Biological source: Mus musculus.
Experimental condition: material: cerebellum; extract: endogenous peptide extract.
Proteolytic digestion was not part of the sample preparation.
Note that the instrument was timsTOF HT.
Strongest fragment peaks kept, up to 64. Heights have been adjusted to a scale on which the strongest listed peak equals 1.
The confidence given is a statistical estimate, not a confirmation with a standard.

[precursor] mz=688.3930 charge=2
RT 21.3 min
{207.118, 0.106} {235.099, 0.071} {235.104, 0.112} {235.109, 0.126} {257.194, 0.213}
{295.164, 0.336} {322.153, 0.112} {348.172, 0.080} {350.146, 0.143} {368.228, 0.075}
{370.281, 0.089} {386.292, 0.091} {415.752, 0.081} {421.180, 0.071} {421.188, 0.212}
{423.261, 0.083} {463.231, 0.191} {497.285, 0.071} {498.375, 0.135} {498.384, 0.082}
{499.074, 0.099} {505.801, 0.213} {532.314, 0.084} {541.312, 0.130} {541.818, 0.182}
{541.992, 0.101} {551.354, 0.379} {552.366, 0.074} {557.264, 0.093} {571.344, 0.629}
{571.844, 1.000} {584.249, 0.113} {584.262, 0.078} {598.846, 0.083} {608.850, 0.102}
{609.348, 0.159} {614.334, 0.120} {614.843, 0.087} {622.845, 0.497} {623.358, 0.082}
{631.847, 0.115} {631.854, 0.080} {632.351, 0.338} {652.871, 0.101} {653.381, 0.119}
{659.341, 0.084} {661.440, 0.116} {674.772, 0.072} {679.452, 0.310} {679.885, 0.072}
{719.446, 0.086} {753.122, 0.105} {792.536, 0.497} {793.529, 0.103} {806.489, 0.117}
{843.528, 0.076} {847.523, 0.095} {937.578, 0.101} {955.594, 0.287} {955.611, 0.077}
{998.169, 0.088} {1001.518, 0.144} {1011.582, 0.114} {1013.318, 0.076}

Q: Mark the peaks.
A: y2+ +YI 295.164, y3+ +K 423.261, y4+ +K 551.354, y5+ +K 679.452, y6+ +L 792.536, y7+ +Y 955.594, y8++ +W 571.344, y9++ +Y 652.871, b2+ +AY 235.109, b3+ +W 421.188, b4+ +Y 584.249, b8++ 541.312, b9++ +Y 622.845, b8-H2O++ 532.314, b9-NH3++ 614.334, precursor-NH3++ 679.885, LKK internal 370.281, WYL internal 463.231, LKKK internal 498.375

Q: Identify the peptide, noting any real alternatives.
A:
1. AYWYLKKKYI | very high, 99%

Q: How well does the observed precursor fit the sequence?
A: Calculation gives m/z 688.3923, hence an error of +1.1 ppm.

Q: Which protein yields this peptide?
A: Ganglioside-induced differentiation-associated protein 1-like 1 (Gdap1l1, Q8VE33), residues 361 to 370.

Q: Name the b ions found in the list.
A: b2, b3, b4, b8 and b9.

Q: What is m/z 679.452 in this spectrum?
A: The ion observed at m/z 679.452 is y5+. It represents the last 5 residues (KKKYI), charge 1+.